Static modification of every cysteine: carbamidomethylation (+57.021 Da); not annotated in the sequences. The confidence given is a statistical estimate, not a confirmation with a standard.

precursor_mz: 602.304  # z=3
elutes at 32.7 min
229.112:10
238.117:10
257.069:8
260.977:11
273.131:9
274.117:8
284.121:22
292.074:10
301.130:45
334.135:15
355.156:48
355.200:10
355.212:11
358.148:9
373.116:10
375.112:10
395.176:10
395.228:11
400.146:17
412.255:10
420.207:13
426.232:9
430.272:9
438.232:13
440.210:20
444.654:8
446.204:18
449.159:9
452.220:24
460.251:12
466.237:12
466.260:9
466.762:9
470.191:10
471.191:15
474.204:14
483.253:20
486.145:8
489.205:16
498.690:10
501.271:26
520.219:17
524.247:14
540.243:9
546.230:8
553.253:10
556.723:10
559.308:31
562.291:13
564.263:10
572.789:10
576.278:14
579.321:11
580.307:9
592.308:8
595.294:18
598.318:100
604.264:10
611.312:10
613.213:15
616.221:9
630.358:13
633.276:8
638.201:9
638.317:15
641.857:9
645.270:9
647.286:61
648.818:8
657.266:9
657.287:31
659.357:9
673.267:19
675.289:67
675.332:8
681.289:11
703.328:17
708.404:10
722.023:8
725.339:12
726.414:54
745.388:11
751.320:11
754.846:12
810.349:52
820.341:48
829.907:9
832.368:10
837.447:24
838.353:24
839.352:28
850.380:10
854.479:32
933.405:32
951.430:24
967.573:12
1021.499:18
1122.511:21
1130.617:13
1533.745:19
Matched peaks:
  501.271 y5
  598.318 y6 +P
  726.414 y7 +K
  854.479 y8 +Q
  967.573 y9 +L
  1130.617 y10 +Y
  301.130 b2 +HY
  489.205 b4 +TS
  675.289 b5 +W
  838.353 b6 +Y
  951.430 b7 +L
  540.243 b8^2+ +Q
  829.907 b14^2+
  426.232 y4-H2O
  483.253 y5-H2O
  580.307 y6-H2O
  708.404 y7-H2O
  355.200 y7-NH3^2+
  837.447 y8-NH3
  471.191 b4-H2O
  657.287 b5-H2O
  820.341 b6-H2O
  595.294 b9-H2O^2+
  273.131 a2
Best hit: HYTSWYLQKPGEAPK - confident
Molecular formula: C85H121N21O23
Residues whose order the peaks leave open: H1-Y2, T3-S4, G11-P14

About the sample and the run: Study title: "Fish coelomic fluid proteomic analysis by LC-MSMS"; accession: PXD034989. The digesting enzyme was trypsin. Mass spectrometer: timsTOF Pro.